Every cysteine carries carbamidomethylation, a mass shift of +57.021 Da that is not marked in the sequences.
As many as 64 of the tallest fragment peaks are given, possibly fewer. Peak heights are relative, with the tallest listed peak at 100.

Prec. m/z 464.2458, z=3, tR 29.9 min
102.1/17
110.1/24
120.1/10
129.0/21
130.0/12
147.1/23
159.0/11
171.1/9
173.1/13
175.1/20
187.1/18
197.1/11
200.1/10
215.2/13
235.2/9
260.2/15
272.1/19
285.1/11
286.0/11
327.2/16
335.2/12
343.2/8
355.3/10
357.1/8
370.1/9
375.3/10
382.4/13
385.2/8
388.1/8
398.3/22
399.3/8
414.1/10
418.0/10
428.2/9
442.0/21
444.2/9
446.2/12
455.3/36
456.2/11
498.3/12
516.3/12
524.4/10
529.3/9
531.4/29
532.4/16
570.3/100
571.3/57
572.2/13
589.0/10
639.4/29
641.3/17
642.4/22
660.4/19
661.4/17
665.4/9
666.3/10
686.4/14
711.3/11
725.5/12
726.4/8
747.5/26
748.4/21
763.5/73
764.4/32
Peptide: LTEFHPHSGPLR (confidence 99%)
Mods: none; Molecular formula: C63H95N19O17; Precursor mass error: +0.2 ppm; Matched intensity: 27%; Bond coverage: 8 of 11; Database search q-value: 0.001
Fragment assignments: 110.1 is immonium H, 120.1 is immonium F, 175.1 is y(1), 187.1 is a(2), 197.1 is b(2)-H2O, 215.2 is b(2), 382.4 is y(7)++, 385.2 is y(3), 524.4 is y(9)++, 529.3 is y(5), 589.0 is y(10)++, 639.4 is y(11)++, 666.3 is y(6), 725.5 is b(6), 763.5 is y(7), 764.4 is y(7) 13C

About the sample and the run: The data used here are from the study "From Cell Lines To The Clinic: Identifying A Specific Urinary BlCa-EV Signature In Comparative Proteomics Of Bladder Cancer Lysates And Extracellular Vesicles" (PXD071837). The sample derives from Homo sapiens. Digestion: trypsin. The mass spectrometer used was Orbitrap Eclipse, with HCD as the fragmentation method. MS2 resolution: low (0.5 m/z tolerance).